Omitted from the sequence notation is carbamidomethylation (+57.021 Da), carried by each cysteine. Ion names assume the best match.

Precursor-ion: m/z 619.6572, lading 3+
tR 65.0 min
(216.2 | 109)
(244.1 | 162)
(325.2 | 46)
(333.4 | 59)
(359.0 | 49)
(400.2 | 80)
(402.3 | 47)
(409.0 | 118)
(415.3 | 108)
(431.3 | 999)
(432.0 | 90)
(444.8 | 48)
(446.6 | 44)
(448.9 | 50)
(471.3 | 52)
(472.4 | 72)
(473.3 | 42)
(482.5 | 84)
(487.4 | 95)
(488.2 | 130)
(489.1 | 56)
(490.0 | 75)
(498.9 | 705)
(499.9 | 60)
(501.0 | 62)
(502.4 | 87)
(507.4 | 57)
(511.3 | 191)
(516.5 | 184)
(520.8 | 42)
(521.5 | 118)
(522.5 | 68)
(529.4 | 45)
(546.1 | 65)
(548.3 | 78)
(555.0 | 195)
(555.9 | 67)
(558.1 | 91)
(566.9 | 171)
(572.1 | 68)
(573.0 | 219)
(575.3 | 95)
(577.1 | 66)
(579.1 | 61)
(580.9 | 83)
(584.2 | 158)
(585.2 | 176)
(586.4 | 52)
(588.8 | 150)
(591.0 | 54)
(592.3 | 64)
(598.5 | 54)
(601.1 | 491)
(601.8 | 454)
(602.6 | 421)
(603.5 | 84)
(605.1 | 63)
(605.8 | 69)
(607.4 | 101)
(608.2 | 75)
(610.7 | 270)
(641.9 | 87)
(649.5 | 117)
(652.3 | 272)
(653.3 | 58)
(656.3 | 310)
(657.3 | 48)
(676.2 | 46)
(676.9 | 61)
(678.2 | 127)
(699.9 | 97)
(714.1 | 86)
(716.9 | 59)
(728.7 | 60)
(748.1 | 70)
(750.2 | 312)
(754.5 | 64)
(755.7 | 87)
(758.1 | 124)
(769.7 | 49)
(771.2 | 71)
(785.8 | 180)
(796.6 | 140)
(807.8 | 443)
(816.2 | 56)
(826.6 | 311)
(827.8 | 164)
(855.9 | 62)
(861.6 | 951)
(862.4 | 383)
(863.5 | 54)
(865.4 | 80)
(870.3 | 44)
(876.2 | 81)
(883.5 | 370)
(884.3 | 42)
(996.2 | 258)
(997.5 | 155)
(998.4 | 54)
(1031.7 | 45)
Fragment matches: 216.2 [a2] | 244.1 [b2] | 431.3 [y7^2+] | 488.2 [y8^2+] | 498.9 [b10^2+] | 502.4 [y4] | 516.5 [y9^2+] | 573.0 [y10^2+] | 601.1 [y11^2+] | 649.5 [y5] | 652.3 [y12^2+] | 656.3 [b6] | 657.3 [b6 13C] | 678.2 [b13^2+] | 750.2 [y14^2+ or b14^2+] | 785.8 [b15^2+] | 807.8 [y15^2+] | 826.6 [b8] | 861.6 [y7] | 862.4 [y7 13C] | 883.5 [b9] | 1031.7 [y9]
Top candidate: GWDPVTGLGLPDFE[+14.0157]ALR
Estimated confidence: 80%
Precursor neutral mass: 1855.950 Da

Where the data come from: This sample is of Verticillium longisporum origin. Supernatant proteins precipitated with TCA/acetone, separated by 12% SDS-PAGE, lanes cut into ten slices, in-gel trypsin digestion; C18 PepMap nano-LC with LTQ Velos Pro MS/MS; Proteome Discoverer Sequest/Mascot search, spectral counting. Sample conditions: strain: Vl43; material: culture supernatant (exoproteome); medium: simulated xylem medium; time: 4 days in test medium after 4 days pre-culture. Digested with trypsin. The instrument was LTQ Orbitrap Velos, and the fragmentation method was CID. Expect fragment mass errors of up to 0.5 m/z.